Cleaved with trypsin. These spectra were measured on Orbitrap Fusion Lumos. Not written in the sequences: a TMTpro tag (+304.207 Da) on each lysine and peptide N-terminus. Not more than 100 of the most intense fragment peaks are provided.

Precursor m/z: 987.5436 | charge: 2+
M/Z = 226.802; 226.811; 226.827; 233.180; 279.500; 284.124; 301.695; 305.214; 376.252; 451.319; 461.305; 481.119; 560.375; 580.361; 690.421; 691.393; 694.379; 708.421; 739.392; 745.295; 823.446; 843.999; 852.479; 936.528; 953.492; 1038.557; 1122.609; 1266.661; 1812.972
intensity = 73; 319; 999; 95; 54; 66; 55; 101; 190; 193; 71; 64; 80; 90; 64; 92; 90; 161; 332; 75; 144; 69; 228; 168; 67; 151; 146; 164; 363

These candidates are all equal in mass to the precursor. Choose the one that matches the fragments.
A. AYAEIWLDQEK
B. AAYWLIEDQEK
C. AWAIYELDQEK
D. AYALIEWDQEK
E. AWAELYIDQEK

A

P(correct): 99%
Peak annotations: whole tag at 305.214 | b1 at 376.252 | y1 at 451.319 | y2 at 580.361 | y3-17 at 691.393 | y3 at 708.421 | b4 at 739.392 | y4 at 823.446 | b5 at 852.479 | y5 at 936.528 | b6 at 1038.557 | y6 at 1122.609 | b8 at 1266.661